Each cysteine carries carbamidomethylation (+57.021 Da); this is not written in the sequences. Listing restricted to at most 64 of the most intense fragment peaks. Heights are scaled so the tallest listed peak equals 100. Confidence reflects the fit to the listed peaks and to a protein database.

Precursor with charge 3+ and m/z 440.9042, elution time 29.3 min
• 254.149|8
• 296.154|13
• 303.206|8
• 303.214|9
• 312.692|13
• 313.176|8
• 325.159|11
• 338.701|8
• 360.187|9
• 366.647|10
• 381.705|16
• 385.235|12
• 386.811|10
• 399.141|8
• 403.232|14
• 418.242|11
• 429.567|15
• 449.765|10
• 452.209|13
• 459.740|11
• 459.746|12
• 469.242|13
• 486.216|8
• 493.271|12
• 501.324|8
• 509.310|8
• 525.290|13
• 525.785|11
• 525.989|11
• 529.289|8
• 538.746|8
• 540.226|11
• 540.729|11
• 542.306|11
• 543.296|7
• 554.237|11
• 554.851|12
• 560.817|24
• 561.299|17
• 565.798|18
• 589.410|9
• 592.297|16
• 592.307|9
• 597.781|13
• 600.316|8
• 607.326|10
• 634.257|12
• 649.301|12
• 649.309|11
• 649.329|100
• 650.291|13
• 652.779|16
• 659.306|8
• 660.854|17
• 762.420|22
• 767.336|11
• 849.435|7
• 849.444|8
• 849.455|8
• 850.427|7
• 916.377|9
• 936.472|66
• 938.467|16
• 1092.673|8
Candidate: LSALSSLGSSDKR, probability 99%
Modifications: none
Precursor mass error: -10.4 ppm
Matched intensity: 31%
Cleavages seen: 8 of 12
Species: Candidatus Lokiarchaeum
Residues the ladder does not order: L1-A3, K12-R13
Peaks accounted for: 254.149 [b3-H2O], 303.214 [y2], 381.705 [y7++], 418.242 [y3], 459.740 [y9-H2O++], 525.290 [y10++], 592.307 [y5], 649.329 [y6], 762.420 [y7], 849.444 [y8], 936.472 [y9]

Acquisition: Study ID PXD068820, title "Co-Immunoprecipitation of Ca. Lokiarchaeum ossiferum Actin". Derived from Candidatus Lokiarchaeum ossiferum. Experimental condition: material: formaldehyde-crosslinked cell lysate; treatment: IgG beads (control); extract: immunoprecipitation, on-bead digest. Cleaved with trypsin. Measurements were performed with timsTOF HT as the instrument.